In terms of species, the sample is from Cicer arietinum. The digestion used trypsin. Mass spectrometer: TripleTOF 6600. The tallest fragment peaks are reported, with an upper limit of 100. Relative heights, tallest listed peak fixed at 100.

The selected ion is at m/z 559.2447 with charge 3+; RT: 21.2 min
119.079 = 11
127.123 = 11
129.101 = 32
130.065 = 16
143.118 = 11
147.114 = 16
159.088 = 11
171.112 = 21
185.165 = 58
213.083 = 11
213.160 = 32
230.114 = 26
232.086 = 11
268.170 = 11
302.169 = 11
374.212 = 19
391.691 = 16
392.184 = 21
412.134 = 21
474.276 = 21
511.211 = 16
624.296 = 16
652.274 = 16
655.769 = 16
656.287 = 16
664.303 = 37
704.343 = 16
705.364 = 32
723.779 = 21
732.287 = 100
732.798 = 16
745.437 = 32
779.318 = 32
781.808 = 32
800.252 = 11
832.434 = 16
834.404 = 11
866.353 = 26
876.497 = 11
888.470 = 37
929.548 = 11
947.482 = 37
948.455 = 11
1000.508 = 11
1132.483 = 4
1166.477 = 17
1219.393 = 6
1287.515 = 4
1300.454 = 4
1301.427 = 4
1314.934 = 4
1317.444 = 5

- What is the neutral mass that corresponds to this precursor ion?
  It is 1674.712 Da, since (m/z − 1.00728) × 3 gives that value.

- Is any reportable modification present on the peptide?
  Yes, it bears carbamidomethylation on C3 and carbamidomethylation on C11.

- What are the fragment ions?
  147.114 y1 +K
664.303 y5
779.318 y6 +D
866.353 y7 +S
1166.477 y9 +NW
652.274 y10²⁺ +H
732.287 y11²⁺ +C(+57.02)
781.808 y12²⁺ +V
213.160 b2 +LV
624.296 b5 +C(+57.02)HN
129.101 y1-H2O
723.779 y11-NH3²⁺
185.165 a2
511.211 internal VC(+57.02)HN

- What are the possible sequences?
  1) LVC(+57.02)HNWSDEEC(+57.02)VK	0.99

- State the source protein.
  Isoliquiritigenin 2'-O-methyltransferase-like (LOC101512074, A0A1S2Z843), residues 270 to 282.

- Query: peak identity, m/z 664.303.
  What appears at m/z 664.303 is y5, namely the last 5 residues (EECVK), charge 1+.

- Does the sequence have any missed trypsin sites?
  Missed sites: 0.